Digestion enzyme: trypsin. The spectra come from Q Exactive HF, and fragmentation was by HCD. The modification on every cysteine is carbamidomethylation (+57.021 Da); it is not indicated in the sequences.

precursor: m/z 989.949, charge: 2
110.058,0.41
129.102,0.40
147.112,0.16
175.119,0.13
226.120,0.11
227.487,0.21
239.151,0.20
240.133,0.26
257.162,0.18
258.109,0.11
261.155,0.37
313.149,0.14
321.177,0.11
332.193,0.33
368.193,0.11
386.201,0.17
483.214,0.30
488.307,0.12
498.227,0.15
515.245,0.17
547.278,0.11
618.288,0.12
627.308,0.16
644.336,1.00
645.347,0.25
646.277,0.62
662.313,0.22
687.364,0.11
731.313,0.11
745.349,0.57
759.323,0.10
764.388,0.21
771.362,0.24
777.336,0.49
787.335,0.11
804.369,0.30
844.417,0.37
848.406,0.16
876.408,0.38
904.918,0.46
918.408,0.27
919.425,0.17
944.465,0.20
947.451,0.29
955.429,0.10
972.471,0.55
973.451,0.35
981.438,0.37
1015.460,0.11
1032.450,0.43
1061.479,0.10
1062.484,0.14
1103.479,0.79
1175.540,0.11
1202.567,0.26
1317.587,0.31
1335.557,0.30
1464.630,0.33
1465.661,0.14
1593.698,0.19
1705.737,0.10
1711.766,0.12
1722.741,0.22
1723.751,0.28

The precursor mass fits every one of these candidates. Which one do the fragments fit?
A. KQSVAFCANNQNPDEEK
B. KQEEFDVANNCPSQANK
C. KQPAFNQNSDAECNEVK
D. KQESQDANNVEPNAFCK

B.

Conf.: 99%
Peaks accounted for:
y1-H2O: 129.102
y1: 147.112
b2-H2O: 239.151
b2-NH3: 240.133
b2: 257.162
internal QE: 258.109
y2: 261.155
internal PSQ: 313.149
y3: 332.193
b3-H2O: 368.193
b3: 386.201
b4-NH3: 498.227
b4: 515.245
y5: 547.278
y6-NH3: 627.308
y6: 644.336
b5: 662.313
b6-H2O: 759.323
b6: 777.336
y7-NH3: 787.335
y7: 804.369
b7: 876.408
y8: 918.408
b8: 947.451
prec-NH3^2: 981.438
y9: 1032.450
b9: 1061.479
y10: 1103.479
b10: 1175.540
y11: 1202.567
y12: 1317.587
b11: 1335.557
y13: 1464.630
y14: 1593.698
y15-NH3: 1705.737
y15: 1722.741
y15+i: 1723.751